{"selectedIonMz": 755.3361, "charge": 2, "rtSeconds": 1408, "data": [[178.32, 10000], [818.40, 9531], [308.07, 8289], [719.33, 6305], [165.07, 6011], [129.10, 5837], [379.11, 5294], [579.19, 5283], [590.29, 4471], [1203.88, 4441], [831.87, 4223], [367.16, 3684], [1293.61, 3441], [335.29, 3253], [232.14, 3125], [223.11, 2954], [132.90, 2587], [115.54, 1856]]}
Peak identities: 590.29 y6; 719.33 y7 +E; 818.40 y8 +V; 308.07 b2 +M(ox)C(cam); 379.11 b3 +A; 579.19 b5 +EA; 129.10 y1-H2O
Peptide matches:
  M(ox)C(cam)AEAIVEGSQNGK (0.90)
Mods: oxidation on M1 and carbamidomethylation on C2
Calculated mass: 1508.6599 Da
Precursor error: -1.5 ppm
Explained intensity: 50%
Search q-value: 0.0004
Protein match: Geranylgeranyl diphosphate reductase, chloroplastic (CHLP, Q9CA67)
Protein positions: 355-368
Taxon: Arabidopsis thaliana
Measured neutral mass: 1508.658 Da
Order taken from the database: M1-C2, E4-A5, G9-K14

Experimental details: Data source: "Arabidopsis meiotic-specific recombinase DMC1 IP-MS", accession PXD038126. The sample was sourced from Arabidopsis thaliana. The sample was digested using trypsin. Run on Orbitrap Fusion Lumos, fragmented with HCD.